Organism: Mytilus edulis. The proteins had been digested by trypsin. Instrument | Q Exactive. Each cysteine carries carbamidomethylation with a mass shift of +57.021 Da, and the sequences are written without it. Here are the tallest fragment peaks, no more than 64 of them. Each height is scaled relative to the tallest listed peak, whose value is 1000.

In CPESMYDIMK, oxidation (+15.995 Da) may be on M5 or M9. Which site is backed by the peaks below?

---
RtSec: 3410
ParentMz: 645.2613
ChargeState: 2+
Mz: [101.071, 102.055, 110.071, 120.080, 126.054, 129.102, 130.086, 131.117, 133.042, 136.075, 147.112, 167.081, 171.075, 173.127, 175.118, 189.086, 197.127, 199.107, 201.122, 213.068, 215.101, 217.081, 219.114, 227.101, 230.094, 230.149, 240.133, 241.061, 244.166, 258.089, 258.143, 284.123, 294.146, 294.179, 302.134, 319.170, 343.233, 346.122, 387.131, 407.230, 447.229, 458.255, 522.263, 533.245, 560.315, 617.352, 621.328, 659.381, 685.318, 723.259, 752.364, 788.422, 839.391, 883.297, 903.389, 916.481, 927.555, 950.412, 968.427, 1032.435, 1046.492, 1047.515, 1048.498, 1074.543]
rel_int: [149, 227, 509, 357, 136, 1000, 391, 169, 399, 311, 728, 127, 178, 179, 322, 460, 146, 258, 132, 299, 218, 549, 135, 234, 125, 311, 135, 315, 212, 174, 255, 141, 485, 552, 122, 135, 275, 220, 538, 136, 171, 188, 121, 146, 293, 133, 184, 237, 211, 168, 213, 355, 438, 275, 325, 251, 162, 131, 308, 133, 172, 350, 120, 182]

The modification sits at M9, so the peptide is CPESMYDIM(ox)K. y2 at 294.146, y5 at 685.318 and b7 at 883.297 can be matched with the modification on M9, but not with it on M5.

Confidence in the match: firm
Fragment assignments:
mz,ion
102.055,Imm-E
129.102,y1-H2O
130.086,y1-NH3
133.042,a1
136.075,Imm-Y
147.112,y1
230.094,a2
230.149,y2-CH4SO
258.089,b2
294.146,y2
343.233,y3-CH4SO
387.131,b3
407.230,y3
522.263,y4
685.318,y5
723.259,internal-PESMYD
752.364,y6-CH4SO
839.391,y7-CH4SO
883.297,b7
903.389,y7
1032.435,y8